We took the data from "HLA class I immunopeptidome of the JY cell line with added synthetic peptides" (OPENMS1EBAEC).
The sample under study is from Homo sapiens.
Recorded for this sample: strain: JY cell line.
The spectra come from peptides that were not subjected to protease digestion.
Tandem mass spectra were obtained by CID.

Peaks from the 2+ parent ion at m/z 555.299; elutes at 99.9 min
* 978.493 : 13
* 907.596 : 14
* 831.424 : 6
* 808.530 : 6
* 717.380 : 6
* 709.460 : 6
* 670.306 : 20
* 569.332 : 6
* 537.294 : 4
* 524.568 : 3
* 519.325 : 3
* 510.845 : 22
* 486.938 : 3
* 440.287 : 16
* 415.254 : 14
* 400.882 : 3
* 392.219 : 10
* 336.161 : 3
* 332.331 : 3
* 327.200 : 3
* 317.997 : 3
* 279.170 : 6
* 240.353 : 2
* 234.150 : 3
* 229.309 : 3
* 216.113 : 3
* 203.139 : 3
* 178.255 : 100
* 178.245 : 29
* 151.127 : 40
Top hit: ALAAIEDFFL, probability 99%
Calculated mass: 1108.5805 Da
Matched intensity: 19%
Bonds covered: 5 of 9
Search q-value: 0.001
Protein: Translation initiation factor eIF2B subunit epsilon (EIF2B5, Q13144)
Location: 645-654
Order not fixed by the main ion series: A1-A4, D7-F8
What each peak is: y2 at 279.170; b4 at 327.200; b5 at 440.287; b6 at 569.332; y5 at 670.306; b8 at 831.424; b9 at 978.493